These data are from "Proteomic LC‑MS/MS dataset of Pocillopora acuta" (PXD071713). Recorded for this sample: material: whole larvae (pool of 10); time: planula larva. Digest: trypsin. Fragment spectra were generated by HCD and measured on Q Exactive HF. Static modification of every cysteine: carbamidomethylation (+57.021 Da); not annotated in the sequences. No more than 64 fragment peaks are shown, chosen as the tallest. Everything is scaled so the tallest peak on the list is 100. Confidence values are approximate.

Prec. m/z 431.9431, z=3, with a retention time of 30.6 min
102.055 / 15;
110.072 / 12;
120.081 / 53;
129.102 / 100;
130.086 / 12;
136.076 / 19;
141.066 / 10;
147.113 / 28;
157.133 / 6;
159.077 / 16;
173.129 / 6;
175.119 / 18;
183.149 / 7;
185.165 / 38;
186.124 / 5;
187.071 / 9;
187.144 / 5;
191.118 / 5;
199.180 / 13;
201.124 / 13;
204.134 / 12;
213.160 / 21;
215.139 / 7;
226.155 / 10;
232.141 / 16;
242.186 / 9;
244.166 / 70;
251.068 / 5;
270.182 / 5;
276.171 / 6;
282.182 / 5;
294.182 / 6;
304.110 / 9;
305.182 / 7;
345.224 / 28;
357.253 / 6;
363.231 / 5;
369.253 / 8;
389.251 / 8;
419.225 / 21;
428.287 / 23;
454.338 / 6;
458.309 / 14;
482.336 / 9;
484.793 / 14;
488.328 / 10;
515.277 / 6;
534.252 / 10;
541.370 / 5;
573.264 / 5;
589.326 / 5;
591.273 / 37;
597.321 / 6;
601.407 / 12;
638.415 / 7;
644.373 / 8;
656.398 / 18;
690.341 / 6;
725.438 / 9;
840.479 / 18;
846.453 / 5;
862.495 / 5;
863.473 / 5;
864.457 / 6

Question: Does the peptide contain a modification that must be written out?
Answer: No, there is none to report.

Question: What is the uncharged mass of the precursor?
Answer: Evaluating 3 × (m/z − 1.00728) gives 1292.807 Da.

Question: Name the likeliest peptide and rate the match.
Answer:
1) VLLKDSPIALPK: almost certain, 99%

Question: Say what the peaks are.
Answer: 129.102 is y(1)-H2O, 130.086 is y(1)-NH3, 147.113 is y(1), 185.165 is a(2), 213.160 is b(2), 226.155 is y(2)-H2O, 244.166 is y(2), 282.182 is internal PIA, 357.253 is y(3), 363.231 is y(7)++, 428.287 is y(4), 454.338 is b(4), 484.793 is y(9)++, 541.370 is y(5), 656.398 is b(6), 840.479 is y(8)

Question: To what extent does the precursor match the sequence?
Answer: Calculation gives m/z 431.9429, hence an error of +0.5 ppm.

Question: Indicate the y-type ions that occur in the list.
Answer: y1, y2, y3, y4, y5, y7, y8 and y9.